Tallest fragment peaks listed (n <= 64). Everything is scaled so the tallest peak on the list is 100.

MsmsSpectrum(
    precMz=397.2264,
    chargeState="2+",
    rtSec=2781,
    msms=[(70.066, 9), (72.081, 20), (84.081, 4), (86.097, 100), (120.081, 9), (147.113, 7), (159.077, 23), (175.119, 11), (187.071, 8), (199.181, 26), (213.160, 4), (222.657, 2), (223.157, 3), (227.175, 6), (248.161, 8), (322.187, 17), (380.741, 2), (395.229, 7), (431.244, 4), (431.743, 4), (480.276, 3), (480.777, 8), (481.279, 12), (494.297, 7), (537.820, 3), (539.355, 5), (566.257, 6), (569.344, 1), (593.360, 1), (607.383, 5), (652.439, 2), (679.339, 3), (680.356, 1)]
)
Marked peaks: 147.113 -> y1, 248.161 -> y2, 395.229 -> y3, 494.297 -> y4, 607.383 -> y5, 187.071 -> b2, 159.077 -> a2, 213.160 -> internal-LV, 72.081 -> imm. V, 84.081 -> imm. K-17, 86.097 -> imm. L/I, 120.081 -> imm. F
Top hit: DALVFTK
Match confidence: 0.99
Alternative assignments: none
PTMs: none
Molecular formula: C37H60N8O11
Calculated mass: 792.4382 Da
Matched intensity: 61%
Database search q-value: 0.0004
Order not fixed by the main ion series: D1-A2

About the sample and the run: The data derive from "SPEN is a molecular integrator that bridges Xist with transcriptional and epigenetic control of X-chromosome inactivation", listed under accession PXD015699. Sample source (organism): Mus musculus. Experimental condition: material: nuclear extract; extract: GFP-trap immunoprecipitate. Digested with trypsin. Acquisition details: instrument Q Exactive HF-X, fragmentation HCD.